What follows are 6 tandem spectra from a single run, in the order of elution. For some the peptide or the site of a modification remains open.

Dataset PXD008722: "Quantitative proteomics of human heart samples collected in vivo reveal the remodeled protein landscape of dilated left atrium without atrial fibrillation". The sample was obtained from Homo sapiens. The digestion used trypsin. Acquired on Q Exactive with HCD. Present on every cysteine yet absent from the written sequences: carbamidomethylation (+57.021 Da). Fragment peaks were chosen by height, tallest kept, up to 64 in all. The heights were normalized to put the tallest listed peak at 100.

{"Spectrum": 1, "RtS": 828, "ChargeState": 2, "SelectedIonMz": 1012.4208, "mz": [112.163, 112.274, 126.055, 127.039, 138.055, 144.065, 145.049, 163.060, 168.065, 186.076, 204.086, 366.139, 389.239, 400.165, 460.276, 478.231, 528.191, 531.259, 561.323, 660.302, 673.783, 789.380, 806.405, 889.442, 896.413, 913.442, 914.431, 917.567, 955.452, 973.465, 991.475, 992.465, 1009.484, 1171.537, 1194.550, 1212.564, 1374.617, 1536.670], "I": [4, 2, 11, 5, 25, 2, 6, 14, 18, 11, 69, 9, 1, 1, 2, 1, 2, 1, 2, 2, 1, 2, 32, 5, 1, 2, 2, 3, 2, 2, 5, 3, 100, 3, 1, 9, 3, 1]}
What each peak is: 1009.484 -> Y1, 204.086 -> oxonium HexNAc, 806.405 -> Y0, 138.055 -> oxonium HexNAc fragment, 168.065 -> oxonium HexNAc-2H2O, 186.076 -> oxonium HexNAc-H2O, 366.139 -> oxonium HexHexNAc, 1212.564 -> Y2, 1374.617 -> Y3, 561.323 -> y5, 528.191 -> oxonium Hex2HexNAc, 144.065 -> oxonium HexNAc fragment, 660.302 -> b6, 460.276 -> y4, 1536.670 -> Y4, 389.239 -> y3, 531.259 -> b5, 400.165 -> b4-H2O
Proposed peptide: N(HexNAc2Hex5)MTALEK via the M+1 peak (prob. 0.90)
Chemical formula: C79H135N11O47S | Calculated mass: 2021.8233 Da | From protein: Laminin subunit alpha-2 (LAMA2, P24043) | Protein's organism: Homo sapiens

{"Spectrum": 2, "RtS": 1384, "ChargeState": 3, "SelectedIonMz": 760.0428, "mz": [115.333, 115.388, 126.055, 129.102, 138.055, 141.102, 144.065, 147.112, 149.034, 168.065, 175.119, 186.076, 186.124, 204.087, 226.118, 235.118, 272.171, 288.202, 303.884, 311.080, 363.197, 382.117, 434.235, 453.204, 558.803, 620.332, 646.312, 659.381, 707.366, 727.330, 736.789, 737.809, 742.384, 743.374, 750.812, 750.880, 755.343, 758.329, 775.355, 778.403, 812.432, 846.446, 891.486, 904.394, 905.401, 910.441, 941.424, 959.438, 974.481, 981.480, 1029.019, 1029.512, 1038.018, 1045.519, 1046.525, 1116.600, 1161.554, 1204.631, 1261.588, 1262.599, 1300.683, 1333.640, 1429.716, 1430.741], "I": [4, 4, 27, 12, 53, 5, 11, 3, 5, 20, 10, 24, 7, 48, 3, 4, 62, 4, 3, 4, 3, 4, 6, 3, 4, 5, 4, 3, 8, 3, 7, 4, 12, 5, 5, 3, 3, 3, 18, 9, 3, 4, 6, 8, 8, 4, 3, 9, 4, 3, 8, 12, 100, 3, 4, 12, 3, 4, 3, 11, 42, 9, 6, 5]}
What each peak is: 1038.018 -> Y0(2+), 138.055 -> oxonium HexNAc fragment, 204.087 -> oxonium HexNAc, 1300.683 -> y13, 186.076 -> oxonium HexNAc-H2O, 168.065 -> oxonium HexNAc-2H2O, 775.355 -> b7, 1116.600 -> y11, 144.065 -> oxonium HexNAc fragment, 175.119 -> y1, 778.403 -> y8, 959.438 -> b9, 707.366 -> y7, 434.235 -> y4, 1429.716 -> y14, 891.486 -> y9, 620.332 -> y6, 558.803 -> y11(2+), 646.312 -> b6, 758.329 -> b7-NH3, 226.118 -> int PQ, 363.197 -> y3, 941.424 -> b9-H2O
Proposed peptide: KTSNSQEPSPQLASSVASTR with O-linked sugar of composition HexNAc1 (+203.079 Da) (unlocalised) (prob. 0.90)

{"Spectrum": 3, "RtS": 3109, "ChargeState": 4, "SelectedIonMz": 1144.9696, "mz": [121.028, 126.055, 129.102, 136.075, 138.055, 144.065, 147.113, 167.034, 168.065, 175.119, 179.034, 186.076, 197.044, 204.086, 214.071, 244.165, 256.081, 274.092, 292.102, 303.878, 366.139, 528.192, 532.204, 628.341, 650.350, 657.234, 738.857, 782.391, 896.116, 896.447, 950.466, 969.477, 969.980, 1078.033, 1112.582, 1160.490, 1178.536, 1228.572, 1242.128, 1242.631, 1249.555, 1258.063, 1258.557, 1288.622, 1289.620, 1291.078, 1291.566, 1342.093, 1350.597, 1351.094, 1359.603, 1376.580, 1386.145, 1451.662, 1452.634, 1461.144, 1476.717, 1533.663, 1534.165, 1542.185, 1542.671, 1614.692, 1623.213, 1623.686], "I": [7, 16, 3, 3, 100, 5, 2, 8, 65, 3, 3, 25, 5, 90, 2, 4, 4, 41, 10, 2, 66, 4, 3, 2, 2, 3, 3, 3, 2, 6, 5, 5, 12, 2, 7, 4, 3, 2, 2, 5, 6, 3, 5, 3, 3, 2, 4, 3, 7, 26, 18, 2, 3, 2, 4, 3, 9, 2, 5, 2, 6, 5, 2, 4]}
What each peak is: no assignments
Proposed peptide: no peptide assigned

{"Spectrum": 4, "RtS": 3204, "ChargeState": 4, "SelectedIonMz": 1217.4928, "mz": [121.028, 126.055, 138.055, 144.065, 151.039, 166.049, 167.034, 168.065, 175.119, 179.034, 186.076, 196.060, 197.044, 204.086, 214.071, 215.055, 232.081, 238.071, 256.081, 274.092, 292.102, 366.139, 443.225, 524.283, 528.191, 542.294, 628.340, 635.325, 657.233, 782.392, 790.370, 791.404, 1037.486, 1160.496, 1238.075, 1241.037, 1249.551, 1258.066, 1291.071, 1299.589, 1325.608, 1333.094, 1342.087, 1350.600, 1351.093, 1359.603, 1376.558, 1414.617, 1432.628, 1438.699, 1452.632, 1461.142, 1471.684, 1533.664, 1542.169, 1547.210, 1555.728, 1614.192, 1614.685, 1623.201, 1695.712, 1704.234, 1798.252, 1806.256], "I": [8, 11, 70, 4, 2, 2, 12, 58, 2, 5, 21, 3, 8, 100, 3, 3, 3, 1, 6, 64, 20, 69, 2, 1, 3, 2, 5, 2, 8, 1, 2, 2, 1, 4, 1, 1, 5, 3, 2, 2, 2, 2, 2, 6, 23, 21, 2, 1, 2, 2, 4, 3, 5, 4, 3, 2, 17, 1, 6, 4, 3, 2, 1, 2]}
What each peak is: no assignments
Proposed peptide: none found

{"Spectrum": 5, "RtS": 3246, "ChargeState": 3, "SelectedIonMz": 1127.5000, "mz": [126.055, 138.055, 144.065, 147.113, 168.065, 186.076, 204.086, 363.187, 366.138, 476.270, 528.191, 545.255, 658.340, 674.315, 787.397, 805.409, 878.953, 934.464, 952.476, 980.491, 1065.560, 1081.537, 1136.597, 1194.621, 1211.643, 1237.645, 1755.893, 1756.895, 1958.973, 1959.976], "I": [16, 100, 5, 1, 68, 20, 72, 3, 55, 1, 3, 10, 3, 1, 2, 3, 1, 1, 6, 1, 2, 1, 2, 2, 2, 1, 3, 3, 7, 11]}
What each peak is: 138.055 -> oxonium HexNAc fragment, 204.086 -> oxonium HexNAc, 168.065 -> oxonium HexNAc-2H2O, 366.138 -> oxonium HexHexNAc, 186.076 -> oxonium HexNAc-H2O, 1959.976 -> Y1 M+1, 545.255 -> y5, 1958.973 -> Y1, 952.476 -> y8, 144.065 -> oxonium HexNAc fragment, 658.340 -> y6, 1756.895 -> Y0 M+1, 805.409 -> y7, 1755.893 -> Y0, 528.191 -> oxonium Hex2HexNAc, 1065.560 -> y9, 787.397 -> b8-NH3, 1194.621 -> b11-NH3, 1136.597 -> y10, 1211.643 -> b11, 1237.645 -> y11, 1081.537 -> b10-NH3, 674.315 -> b7-NH3, 934.464 -> b9-NH3, 147.113 -> y1
Proposed peptide: YLGN(HexNAc4Hex5)ATAIFFLPDEGK via the M+2 peak (prob. 0.90)
Chemical formula: C145H224N22O69 | Calculated mass: 3377.4695 Da | From protein: Alpha-1-antitrypsin (SERPINA1, P01009) | Protein's organism: Homo sapiens

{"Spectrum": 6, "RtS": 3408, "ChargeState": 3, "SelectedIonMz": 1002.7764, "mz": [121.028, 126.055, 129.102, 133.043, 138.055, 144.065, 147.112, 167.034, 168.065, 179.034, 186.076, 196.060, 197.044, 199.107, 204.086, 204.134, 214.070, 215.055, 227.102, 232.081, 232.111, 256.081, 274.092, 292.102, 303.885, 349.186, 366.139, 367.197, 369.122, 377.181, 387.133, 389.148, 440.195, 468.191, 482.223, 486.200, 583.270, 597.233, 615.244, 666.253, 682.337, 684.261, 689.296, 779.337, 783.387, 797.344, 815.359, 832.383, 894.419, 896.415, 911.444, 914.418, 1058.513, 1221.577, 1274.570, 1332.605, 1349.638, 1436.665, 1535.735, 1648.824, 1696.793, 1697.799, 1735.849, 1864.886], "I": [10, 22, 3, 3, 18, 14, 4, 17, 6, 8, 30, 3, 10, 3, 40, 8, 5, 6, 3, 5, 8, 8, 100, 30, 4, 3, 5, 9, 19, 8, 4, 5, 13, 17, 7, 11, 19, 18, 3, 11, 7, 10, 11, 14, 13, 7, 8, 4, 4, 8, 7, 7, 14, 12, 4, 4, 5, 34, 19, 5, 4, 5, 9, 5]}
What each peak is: no assignments
Proposed peptide: no confident match